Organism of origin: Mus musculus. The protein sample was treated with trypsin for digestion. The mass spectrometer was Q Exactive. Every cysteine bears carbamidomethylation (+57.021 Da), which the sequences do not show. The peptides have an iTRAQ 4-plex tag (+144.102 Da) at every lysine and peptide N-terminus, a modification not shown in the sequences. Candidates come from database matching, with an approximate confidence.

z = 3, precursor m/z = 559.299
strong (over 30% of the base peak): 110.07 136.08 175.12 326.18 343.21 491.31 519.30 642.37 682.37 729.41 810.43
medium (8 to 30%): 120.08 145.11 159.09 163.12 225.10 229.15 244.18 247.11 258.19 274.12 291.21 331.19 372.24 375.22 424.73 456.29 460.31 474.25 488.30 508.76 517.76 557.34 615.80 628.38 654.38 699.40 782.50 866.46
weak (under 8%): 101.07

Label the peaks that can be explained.
175.12 [y1], 343.21 [y3], 456.29 [y4], 642.37 [y5], 729.41 [y6], 866.46 [y7], 258.19 [b1], 372.24 [b2], 519.30 [b3], 682.37 [b4], 810.43 [b5], 474.25 [b6^2], 517.76 [b7^2], 326.18 [y3-NH3], 424.73 [y7-H2O^2], 508.76 [b7-H2O^2], 491.31 [a3], 225.10 [internal-HS], 274.12 [internal-SW], 101.07 [immonium Q], 110.07 [immonium H], 120.08 [immonium F], 136.08 [immonium Y], 159.09 [immonium W], 145.11 [intact tag]

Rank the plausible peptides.
LNFYQHSWLPAR [99%]

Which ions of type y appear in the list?
y1, y3, y4, y5, y6 and y7.

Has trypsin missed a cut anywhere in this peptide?
No missed sites.

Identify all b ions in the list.
b1, b2, b3, b4, b5, b6 and b7.

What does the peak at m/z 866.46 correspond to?
That's y7 at m/z 866.46, in other words the last 7 residues (HSWLPAR), charge 1+.